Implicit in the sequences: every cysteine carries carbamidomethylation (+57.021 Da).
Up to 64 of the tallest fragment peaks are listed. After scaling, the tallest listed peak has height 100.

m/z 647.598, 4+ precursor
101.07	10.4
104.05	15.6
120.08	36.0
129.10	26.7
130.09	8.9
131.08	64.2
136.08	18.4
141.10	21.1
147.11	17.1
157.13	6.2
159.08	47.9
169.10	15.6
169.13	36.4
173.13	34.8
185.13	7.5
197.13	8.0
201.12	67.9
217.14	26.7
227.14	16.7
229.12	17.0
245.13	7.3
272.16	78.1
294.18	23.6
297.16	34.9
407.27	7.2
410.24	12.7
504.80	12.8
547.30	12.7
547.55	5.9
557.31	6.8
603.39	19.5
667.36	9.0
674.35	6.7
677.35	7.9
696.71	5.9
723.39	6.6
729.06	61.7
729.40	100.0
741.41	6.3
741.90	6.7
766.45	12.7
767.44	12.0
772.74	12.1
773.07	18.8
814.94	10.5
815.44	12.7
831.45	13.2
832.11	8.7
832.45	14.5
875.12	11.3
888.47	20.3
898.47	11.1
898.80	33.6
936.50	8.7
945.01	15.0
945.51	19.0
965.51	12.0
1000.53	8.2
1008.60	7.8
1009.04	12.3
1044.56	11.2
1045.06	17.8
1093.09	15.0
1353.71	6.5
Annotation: immonium Q = 101.07, immonium M = 104.05, immonium F = 120.08, y1-H2O = 129.10, y1-NH3 = 130.09, a2 = 131.08, immonium Y = 136.08, internal PA-CO = 141.10, y1 = 147.11, internal AL-CO = 157.13, b2 = 159.08, internal PA = 169.10, internal PV-CO = 169.13, internal AL = 185.13, internal PV = 197.13, internal LM-CO = 217.14, internal LM = 245.13, b3 = 272.16, y2 = 294.18, internal PAQ = 297.16, y3 = 407.27, internal PAQL = 410.24, y9++ = 504.80, internal PAQLF = 557.31, y5 = 603.39, y12++ = 677.35, y18+++ = 696.71, y19+++ = 729.06, y19+++ iso1 = 729.40, y13++ = 741.41, y6 = 766.45, y20+++ = 772.74, y20+++ iso1 = 773.07, y14++ = 814.94, y14++ iso1 = 815.44, y15++ = 888.47, y16-NH3++ = 936.50, y16++ = 945.01, y16++ iso1 = 945.51, y17-NH3++ = 1000.53, y9 = 1008.60, y17++ = 1009.04, y18++ = 1044.56, y18++ iso1 = 1045.06, y19++ = 1093.09, y12 = 1353.71
What it could be:
1. SALMPAQLFFKTEDGGKYPVIFK	firm, 99%
Mods: none
Elemental formula: C123H187N27O32S
Matched intensity: 76%
Backbone bonds with an ion: 16 of 22
Protein match: Phosphatidylinositol 3-kinase catalytic subunit type 3 (PIK3C3, Q8NEB9)
Protein positions: 614-636
Measured neutral mass: 2586.363 Da

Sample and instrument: The sample was obtained from Homo sapiens. The digesting enzyme was trypsin. Peptide fragmentation: HCD.